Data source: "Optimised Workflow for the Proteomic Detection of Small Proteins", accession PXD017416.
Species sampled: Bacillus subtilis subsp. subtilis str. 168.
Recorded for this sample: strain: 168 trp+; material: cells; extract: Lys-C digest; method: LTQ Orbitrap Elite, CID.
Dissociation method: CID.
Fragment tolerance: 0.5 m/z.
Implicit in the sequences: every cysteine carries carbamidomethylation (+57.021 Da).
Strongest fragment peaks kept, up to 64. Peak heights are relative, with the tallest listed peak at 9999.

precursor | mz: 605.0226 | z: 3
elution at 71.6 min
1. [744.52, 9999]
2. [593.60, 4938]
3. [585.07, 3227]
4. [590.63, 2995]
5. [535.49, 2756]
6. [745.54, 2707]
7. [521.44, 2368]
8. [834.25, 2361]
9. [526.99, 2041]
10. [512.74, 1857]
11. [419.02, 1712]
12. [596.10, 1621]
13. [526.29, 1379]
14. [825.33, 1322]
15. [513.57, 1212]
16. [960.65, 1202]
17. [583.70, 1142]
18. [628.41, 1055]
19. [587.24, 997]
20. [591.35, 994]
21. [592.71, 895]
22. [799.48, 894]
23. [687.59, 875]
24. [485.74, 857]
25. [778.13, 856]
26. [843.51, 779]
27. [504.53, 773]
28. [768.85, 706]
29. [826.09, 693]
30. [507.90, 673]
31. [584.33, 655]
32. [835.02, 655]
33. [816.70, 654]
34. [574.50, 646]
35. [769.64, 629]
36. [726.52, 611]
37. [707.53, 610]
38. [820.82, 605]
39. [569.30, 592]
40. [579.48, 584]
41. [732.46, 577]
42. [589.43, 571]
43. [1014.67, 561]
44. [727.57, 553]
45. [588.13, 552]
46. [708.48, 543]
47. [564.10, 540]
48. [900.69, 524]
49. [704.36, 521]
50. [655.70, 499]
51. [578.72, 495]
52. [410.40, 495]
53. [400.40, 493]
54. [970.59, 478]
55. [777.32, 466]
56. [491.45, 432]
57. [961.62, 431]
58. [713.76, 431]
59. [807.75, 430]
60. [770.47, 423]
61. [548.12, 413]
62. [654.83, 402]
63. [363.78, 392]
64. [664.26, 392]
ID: KLSEGIK(+43.01)NGVGNSILIK
How sure: 80%
Fragment assignments: 485.74 -> b9++ | 507.90 -> y10++ | 526.29 -> b10-H2O++ | 535.49 -> b10++ | 593.60 -> y11++ | 628.41 -> b6 | 687.59 -> y6 | 726.52 -> y7-H2O | 744.52 -> y7 | 745.54 -> y7 iso1 | 799.48 -> b7 | 834.25 -> b16++ or y16-H2O++ | 900.69 -> y9 | 970.59 -> b9 | 1014.67 -> y10